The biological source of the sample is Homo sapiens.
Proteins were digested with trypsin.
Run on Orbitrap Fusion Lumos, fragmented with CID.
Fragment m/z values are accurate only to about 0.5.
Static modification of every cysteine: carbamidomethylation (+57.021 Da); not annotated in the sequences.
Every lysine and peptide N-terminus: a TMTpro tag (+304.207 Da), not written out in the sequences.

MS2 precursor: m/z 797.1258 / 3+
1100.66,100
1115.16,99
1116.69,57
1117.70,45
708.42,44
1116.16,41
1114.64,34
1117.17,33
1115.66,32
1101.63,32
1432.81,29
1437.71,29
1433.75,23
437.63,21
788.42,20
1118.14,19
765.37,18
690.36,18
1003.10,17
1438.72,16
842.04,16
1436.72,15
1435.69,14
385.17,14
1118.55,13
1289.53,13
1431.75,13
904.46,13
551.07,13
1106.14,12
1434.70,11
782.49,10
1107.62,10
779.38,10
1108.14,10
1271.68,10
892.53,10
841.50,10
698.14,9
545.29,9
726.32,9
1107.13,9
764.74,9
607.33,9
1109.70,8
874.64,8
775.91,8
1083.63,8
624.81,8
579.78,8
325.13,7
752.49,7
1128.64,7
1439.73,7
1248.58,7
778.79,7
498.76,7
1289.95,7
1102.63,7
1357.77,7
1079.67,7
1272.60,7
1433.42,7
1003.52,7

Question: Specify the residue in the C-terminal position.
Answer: Arginine, i.e. R.

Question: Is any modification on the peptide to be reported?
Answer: None to report.

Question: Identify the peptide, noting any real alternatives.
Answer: GSASTPVQGSIPEGKPLR 0.99

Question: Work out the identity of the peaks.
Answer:
y3 385.17
b9++ 545.29
y7++ 551.07
b10-H2O++ 579.78
b4 607.33
b5-H2O 690.36
b5 708.42
y13++ 841.50
y5 874.64
b7 904.46
b15++ 1003.10
y6 1003.52
y7-NH3 1083.63
y7 1100.66
y7 13C 1101.63
b17++ 1108.14
b11-H2O 1271.68
b11-H2O 13C 1272.60
b11 1289.53
y10 1357.77

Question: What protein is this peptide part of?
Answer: Arf-GAP domain and FG repeat-containing protein 2 (AGFG2, O95081), residues 159 to 176.

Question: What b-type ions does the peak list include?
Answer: b4, b5, b7, b9, b11, b15 and b17.